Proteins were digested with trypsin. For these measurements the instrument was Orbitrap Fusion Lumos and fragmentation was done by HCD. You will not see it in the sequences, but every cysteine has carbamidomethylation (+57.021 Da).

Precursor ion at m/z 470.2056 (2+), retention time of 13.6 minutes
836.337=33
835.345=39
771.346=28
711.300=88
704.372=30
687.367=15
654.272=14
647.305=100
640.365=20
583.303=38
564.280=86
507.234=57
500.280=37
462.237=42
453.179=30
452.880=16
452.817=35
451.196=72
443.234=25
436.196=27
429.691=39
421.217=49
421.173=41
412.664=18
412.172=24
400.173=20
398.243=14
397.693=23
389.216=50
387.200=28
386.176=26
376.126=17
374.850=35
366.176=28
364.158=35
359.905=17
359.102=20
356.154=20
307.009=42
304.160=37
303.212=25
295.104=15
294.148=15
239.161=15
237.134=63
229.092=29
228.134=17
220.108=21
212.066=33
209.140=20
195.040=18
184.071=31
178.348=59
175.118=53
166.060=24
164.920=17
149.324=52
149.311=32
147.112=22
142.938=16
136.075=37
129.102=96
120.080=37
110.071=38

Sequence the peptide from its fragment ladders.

The precursor is at m/z 470.2056, its charge is 2+, and its neutral mass is 938.397 Da.

y ladder (C-terminus first), start = water + proton (19.018):
y1 175.118: +156.100 = R
y2 304.160: +129.042 = E
y3 451.196: +147.036 = M(+15.99)
y4 564.280: +113.084 = L/I
Gap from the last y ion to MH+: 375.12 = residues left unassigned

Series: b; read from: N-terminus; start: a proton (1.007):
b2 229.092: +228.085 = a gap that may be M + P, or N + N (this step gives no order)
b3 376.126: +147.034 = M(+15.99)

What the steps support is {228.085}M(ox)LM(ox)ER; they leave the rest open. Leu and Ile weigh the same, so both are written L.

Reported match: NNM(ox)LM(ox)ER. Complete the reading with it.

Gap 228.085 -> NN (228.086)
Total: 938.395 Da calculated, 938.397 Da from the precursor.

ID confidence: 0.99
Fragment ions: {"y_1": 175.12, "y_2": 304.16, "y_3": 451.20, "y_4": 564.28, "b_2": 229.09, "b_3": 376.13, "y_3-CH4SO": 387.20, "y_4-CH4SO": 500.28, "b_2-NH3": 212.07, "b_3-NH3": 359.10}
Apparently also in the isolation window: GAVGM(ox)AGM(ox)GR, 2+, precursor 469.71. Ions: b_3 228.13, y_4 436.20, y_5 507.23, y_6 654.27